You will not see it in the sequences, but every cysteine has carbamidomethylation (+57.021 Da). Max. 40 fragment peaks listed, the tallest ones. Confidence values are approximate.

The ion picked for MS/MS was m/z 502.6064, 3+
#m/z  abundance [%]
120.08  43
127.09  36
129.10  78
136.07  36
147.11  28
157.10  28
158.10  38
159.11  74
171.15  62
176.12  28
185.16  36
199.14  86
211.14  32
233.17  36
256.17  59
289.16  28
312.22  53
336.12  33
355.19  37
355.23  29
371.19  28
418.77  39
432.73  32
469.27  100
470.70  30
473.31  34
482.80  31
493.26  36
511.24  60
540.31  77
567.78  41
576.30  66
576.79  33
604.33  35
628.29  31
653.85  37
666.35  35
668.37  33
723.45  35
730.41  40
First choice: unidentified
Neutral mass: 1504.797 Da

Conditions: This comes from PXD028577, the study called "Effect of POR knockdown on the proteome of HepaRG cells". Sampled organism(s): Homo sapiens. Sample conditions: strain: HepaRG; material: differentiated HepaRG cells. The digest was prepared with trypsin. Source instrument: 6550 iFunnel Q-TOF LC/MS.